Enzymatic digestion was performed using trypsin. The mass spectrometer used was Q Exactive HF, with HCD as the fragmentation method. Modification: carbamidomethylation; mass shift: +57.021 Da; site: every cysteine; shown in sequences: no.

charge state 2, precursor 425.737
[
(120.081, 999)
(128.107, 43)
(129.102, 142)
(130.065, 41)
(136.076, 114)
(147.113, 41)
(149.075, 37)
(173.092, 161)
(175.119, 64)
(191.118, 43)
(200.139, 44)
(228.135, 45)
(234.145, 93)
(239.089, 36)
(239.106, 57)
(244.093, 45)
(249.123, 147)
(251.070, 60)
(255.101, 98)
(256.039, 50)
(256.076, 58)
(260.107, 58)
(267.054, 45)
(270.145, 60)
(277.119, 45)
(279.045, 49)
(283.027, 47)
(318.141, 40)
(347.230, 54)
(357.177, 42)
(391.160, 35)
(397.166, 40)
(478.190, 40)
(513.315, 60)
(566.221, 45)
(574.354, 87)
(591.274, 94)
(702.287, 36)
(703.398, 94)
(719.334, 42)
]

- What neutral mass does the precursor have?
  849.459 Da. Working: subtract the proton mass 1.00728 from the m/z, then multiply by 2.

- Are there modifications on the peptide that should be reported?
  The answer is no.

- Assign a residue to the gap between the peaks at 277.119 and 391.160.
  With a residue mass of 114.043, asparagine (N) matches the gap of 114.041.

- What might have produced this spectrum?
  FENLLSK
Probability correct: 0.99

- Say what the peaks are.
  120.081 is F immonium, 129.102 is y(1)-H2O, 147.113 is y(1), 200.139 is NL-CO internal, 228.135 is NL internal, 234.145 is y(2), 244.093 is EN internal, 249.123 is a(2), 277.119 is b(2), 347.230 is y(3), 357.177 is ENL internal, 391.160 is b(3), 574.354 is y(5), 703.398 is y(6)

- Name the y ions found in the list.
  y1, y2, y3, y5 and y6.

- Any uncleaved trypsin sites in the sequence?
  No missed sites.

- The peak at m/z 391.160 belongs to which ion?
  The annotation at m/z 391.160 is b(3), which stands for the first 3 residues (FEN), charge 1+.